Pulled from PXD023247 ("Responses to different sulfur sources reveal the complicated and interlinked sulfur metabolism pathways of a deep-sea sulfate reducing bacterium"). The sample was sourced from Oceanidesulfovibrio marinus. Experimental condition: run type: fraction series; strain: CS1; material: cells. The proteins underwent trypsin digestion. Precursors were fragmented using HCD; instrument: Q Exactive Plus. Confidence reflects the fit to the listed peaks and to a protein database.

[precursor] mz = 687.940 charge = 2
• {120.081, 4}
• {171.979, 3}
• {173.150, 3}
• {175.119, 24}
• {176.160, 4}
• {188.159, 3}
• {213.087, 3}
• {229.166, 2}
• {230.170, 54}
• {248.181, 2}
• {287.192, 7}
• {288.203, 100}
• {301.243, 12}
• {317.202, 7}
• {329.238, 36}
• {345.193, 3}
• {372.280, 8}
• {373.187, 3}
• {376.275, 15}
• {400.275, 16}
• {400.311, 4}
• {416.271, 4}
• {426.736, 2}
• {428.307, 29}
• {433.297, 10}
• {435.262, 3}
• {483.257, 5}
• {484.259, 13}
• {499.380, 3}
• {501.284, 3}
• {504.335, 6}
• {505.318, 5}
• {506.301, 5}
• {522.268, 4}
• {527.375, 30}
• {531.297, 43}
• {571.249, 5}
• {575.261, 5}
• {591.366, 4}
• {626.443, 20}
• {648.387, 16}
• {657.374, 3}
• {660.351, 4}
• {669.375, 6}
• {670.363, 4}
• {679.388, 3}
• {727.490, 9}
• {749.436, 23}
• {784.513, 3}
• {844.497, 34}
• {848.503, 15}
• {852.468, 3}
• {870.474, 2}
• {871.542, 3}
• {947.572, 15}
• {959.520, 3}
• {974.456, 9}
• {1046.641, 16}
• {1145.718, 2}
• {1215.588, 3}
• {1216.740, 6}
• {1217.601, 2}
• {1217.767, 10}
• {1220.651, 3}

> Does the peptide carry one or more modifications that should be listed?
Yep: a TMT 6/10/11-plex tag on the N-terminus and a TMT 6/10/11-plex tag on K10.

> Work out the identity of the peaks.
ion	m/z
y_1	376.275
y_2	433.297
y_3	504.335
y_4	591.366
y_5	648.387
y_6	749.436
y_7	848.503
y_8	947.572
y_9	1046.641
b_1	329.238
b_2	428.307
b_3	527.375
b_4	626.443
b_5	727.490
b_6	784.513
b_7	871.542
y_2-NH3	416.271
a_1	301.243
a_2	400.311
a_3	499.380
whole tag	230.170

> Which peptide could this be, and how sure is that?
[+229.1629]-VVVVTGSAGK[+229.1629], probability 99%

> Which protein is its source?
UDP-N-acetylmuramoyl-tripeptide--D-alanyl-D-alanine ligase (murF, A0ABX6NGI0), residues 110 to 119.

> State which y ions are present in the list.
y1, y2, y3, y4, y5, y6, y7, y8 and y9.